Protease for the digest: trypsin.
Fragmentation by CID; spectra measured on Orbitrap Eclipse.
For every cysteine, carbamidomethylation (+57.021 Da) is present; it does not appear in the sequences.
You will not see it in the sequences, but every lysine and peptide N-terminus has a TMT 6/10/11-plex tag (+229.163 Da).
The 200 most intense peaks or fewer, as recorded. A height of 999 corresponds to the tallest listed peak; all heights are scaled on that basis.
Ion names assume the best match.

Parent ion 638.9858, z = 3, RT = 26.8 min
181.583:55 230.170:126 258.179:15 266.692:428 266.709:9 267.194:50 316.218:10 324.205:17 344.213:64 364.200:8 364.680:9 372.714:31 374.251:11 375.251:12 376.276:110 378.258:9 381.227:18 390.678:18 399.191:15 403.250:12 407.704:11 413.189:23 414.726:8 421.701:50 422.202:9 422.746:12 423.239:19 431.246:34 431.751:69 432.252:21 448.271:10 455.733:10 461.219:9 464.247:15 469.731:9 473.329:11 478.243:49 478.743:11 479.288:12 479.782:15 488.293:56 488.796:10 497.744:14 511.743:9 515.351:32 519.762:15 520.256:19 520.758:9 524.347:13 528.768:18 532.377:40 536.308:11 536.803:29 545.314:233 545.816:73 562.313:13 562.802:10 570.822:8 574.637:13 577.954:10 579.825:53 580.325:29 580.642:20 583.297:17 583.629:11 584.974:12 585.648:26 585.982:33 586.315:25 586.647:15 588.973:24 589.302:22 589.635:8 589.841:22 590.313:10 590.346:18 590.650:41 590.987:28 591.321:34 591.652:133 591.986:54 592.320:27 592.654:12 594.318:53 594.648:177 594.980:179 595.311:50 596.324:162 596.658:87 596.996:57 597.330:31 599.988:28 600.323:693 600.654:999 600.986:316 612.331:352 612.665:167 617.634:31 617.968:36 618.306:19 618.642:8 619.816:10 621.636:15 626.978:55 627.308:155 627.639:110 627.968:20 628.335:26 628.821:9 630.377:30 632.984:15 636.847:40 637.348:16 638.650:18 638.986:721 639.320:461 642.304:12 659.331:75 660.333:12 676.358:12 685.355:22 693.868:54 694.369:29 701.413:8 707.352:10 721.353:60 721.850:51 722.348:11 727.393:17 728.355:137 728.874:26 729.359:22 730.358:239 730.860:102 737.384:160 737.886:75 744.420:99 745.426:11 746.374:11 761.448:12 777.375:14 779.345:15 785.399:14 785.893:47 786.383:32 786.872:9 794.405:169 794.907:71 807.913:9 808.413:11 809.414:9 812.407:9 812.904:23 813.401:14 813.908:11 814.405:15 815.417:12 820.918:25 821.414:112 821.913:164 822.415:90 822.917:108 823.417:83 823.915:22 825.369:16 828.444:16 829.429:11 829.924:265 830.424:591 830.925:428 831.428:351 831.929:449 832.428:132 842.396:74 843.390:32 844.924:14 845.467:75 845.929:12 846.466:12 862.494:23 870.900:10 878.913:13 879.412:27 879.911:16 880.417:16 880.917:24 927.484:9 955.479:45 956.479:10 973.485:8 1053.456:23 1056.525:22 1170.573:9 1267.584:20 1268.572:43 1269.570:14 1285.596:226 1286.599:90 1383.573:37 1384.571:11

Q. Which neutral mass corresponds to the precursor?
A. M = (m/z − 1.00728) × 3 = 1913.936 Da.

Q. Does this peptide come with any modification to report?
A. Yes. To be listed: phosphorylation on S5.

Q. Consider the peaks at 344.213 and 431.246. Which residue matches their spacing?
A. That is a gap of 87.033, so it matches serine (S) (residue mass 87.032).

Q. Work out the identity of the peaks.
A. y1 +K at 376.276, y2 +R at 532.377, y2++ at 266.692, y3++ +D at 324.205, y4 +N at 761.448, y4++ at 381.227, y5 +T at 862.494, y5++ at 431.751, y6++ +L at 488.293, y7++ +N at 545.314, b1 +N at 344.213, b2 +S at 431.246, b4 +NN at 659.331, b7 +S(ph)NL at 1053.456, b10 +TND at 1383.573, y2-NH3 at 515.351, y2-NH3++ at 258.179, y3-NH3 at 630.377, y4-NH3 at 744.420, y4-NH3++ at 372.714, y5-NH3 at 845.467, y5-H2O++ at 422.746, y5-NH3++ at 423.239, y6-H2O++ at 479.288, y6-NH3++ at 479.782, y7-H2O++ at 536.308, y7-NH3++ at 536.803, y8-H3PO4++ at 579.825, y9-H3PO4++ at 636.847, y10-H3PO4++ at 693.868, y11-H3PO4++ at 737.384, b4-NH3 at 642.304, b5-H3PO4 at 728.355, b6-H3PO4 at 842.396, b7-H3PO4 at 955.479, b8-H3PO4 at 1056.525, b9-H3PO4 at 1170.573, b10-H3PO4 at 1285.596, b11-H3PO4++ at 721.353, a1 at 316.218, a2 at 403.250, parent-H2O+++ at 632.984, parent+++ at 638.986, cleaved tag at 230.170, y2++ 13C at 267.194, y5++ 13C at 432.252, y6++ 13C at 488.796, y7++ 13C at 545.816, y8-H3PO4++ 13C at 580.325, y9-H3PO4++ 13C at 637.348, parent+++ 13C at 639.320, b4 13C at 660.333, y10-H3PO4++ 13C at 694.369, b11-H3PO4++ 13C at 721.850, b11-H3PO4++ 13C2 at 722.348, b5-H3PO4 13C at 729.359, y11-H3PO4++ 13C at 737.886, y4-NH3 13C at 745.426, y5-NH3 13C at 846.466, b7-H3PO4 13C at 956.479, b10-H3PO4 13C at 1286.599, b10 13C at 1384.571

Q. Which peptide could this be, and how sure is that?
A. NSNNS(ph)NLTNDRK (almost certain)

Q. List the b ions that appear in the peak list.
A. b1, b2, b4, b7 and b10.